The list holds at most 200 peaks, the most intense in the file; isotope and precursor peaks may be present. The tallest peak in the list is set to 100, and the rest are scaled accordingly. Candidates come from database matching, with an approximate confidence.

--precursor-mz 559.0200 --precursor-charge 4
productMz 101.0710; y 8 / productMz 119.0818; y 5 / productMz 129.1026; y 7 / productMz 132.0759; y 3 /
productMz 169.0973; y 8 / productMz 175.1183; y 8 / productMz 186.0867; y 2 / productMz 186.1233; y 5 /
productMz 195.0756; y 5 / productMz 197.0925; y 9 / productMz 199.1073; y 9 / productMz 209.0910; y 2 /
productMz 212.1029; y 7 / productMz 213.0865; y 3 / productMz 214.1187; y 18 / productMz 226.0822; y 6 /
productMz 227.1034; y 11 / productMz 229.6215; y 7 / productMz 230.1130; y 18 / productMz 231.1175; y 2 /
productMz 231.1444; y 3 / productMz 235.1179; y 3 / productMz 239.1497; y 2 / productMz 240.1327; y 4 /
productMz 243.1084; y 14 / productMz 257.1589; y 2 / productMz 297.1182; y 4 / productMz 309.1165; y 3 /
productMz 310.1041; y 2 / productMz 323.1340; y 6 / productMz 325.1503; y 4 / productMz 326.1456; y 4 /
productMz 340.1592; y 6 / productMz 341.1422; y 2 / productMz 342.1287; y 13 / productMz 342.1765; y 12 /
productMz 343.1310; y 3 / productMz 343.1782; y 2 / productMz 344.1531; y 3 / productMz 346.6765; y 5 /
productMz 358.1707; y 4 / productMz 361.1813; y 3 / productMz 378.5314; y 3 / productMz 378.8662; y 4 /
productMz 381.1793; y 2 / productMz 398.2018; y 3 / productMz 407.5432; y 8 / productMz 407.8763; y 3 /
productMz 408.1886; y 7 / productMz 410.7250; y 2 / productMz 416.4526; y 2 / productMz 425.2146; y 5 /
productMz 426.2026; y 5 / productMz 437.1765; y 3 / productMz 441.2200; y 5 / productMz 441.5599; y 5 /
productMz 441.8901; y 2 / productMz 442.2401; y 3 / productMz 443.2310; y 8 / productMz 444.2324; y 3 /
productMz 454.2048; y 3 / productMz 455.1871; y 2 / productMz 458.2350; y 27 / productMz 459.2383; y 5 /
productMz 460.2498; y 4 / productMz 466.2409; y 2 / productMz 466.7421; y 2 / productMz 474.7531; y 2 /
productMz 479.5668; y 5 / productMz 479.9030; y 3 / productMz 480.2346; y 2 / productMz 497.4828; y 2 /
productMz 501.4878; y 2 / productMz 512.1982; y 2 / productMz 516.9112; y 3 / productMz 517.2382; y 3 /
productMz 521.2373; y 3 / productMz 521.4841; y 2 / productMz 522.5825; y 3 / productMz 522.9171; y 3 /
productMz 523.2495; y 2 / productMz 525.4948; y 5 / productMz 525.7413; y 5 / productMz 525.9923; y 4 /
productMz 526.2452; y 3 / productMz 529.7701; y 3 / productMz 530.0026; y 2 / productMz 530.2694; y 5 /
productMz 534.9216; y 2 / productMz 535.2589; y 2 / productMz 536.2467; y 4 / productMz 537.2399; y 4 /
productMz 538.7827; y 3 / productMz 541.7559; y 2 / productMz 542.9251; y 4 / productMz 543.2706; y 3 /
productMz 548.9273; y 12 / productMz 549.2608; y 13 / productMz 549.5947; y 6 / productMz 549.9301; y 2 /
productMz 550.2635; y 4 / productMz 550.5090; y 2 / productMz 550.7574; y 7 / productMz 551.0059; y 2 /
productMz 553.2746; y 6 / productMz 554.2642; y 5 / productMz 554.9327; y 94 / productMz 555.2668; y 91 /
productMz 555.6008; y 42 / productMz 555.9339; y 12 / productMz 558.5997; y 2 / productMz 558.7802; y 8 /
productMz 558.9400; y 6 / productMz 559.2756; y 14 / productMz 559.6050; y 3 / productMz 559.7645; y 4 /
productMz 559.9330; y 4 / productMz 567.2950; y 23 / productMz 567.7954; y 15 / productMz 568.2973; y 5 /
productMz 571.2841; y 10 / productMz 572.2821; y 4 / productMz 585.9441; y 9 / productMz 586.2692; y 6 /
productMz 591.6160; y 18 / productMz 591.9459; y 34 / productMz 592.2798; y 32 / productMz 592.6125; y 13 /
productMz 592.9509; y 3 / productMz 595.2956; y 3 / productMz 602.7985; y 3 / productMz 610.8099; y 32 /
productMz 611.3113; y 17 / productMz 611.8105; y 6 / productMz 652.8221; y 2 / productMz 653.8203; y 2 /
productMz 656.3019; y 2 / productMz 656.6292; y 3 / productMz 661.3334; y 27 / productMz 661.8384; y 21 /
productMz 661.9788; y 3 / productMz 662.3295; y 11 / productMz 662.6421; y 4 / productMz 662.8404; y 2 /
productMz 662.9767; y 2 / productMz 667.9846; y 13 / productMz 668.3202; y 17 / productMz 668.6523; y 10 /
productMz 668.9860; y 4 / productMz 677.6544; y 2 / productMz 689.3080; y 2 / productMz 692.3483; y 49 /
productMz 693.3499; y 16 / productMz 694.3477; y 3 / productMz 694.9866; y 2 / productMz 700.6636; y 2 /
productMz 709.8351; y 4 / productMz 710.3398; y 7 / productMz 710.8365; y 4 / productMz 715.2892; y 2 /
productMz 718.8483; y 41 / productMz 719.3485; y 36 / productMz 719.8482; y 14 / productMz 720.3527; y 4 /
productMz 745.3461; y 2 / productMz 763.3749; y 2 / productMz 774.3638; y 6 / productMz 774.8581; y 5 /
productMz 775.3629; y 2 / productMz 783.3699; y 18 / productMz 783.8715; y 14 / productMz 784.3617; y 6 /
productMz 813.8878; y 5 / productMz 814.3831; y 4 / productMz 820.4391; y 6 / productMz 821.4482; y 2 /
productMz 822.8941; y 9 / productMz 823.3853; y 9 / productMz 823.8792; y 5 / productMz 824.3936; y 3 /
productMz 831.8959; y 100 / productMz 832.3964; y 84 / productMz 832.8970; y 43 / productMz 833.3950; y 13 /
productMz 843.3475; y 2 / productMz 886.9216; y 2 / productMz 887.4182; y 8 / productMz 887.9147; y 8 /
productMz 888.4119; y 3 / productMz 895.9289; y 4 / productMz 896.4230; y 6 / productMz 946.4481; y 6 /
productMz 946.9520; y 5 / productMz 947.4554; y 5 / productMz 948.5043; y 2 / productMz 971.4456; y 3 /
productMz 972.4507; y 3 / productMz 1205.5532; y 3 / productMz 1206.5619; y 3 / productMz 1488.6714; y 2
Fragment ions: 175.1183 y1 +R; 361.1813 y3 +GE; 458.2350 y4 +P; 229.6215 y4++; 595.2956 y5 +H; 692.3483 y6 +P; 346.6765 y6++; 820.4391 y7 +K; 410.7250 y7++; 948.5043 y8 +Q; 474.7531 y8++; 538.7827 y9++ +Q; 567.2950 y10++ +G; 378.5314 y10+++; 610.8099 y11++ +S; 407.5432 y11+++; 661.3334 y12++ +T; 441.2200 y12+++; 718.8483 y13++ +D; 479.5668 y13+++; 783.3699 y14++ +E; 522.5825 y14+++; 831.8959 y15++ +P; 554.9327 y15+++; 895.9289 y16++ +Q; 946.4481 y17++ +T; 214.1187 b2 +VN; 342.1765 b3 +Q; 571.2841 b5 +TQ; 344.1531 y3-NH3; 466.2409 y8-NH3++; 530.2694 y9-NH3++; 652.8221 y12-NH3++; 709.8351 y13-H2O++; 710.3398 y13-NH3++; 774.3638 y14-H2O++; 822.8941 y15-H2O++; 823.3853 y15-NH3++; 886.9216 y16-H2O++; 887.4182 y16-NH3++; 197.0925 b2-NH3; 325.1503 b3-NH3; 425.2146 b4-H2O; 426.2026 b4-NH3; 553.2746 b5-H2O; 186.1233 a2; 186.0867 int. GQ; 199.1073 int. PE-CO; 209.0910 int. PE-H2O; 212.1029 int. QT-H2O; 227.1034 int. PE; 230.1130 int. QT; 235.1179 int. PH; 243.1084 int. NQ; 257.1589 int. QK; 340.1592 int. QTQ-H2O; 342.1287 int. PED; 358.1707 int. QTQ; 442.2401 int. GQQK; 101.0710 imm(Q); 231.1175 int. QT iso1; 343.1310 int. PED iso1; 343.1782 b3 iso1; 378.8662 y10+++ iso1; 407.8763 y11+++ iso1; 459.2383 y4 iso1; 466.7421 y8-NH3++ iso1; 479.9030 y13+++ iso1; 480.2346 y13+++ iso2; 522.9171 y14+++ iso1; 523.2495 y14+++ iso2; 555.2668 y15+++ iso1; 555.6008 y15+++ iso2; 555.9339 y15+++ iso3; 567.7954 y10++ iso1; 568.2973 y10++ iso2; 572.2821 b5 iso1; 611.3113 y11++ iso1; 611.8105 y11++ iso2; 661.8384 y12++ iso1; 693.3499 y6 iso1; 694.3477 y6 iso2; 710.8365 y13-NH3++ iso1; 719.3485 y13++ iso1; 719.8482 y13++ iso2; 720.3527 y13++ iso3; 783.8715 y14++ iso1; 821.4482 y7 iso1; 832.3964 y15++ iso1; 832.8970 y15++ iso2; 833.3950 y15++ iso3; 887.9147 y16-NH3++ iso1; 888.4119 y16-NH3++ iso2; 896.4230 y16++ iso1; 946.9520 y17++ iso1; 947.4554 y17++ iso2
Likeliest peptide: VNQTQPEDTSGQQKPHPGER
P(correct): 0.99
PTMs: none | Precursor error: -0.5 ppm | Share of listed intensity explained: 70% | Cleavages seen: 17 of 19 | Neutral mass: 2232.051 Da

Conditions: Recorded for this sample: run type: standard. Method used for fragmentation: HCD. Sample: chemically synthesised peptides.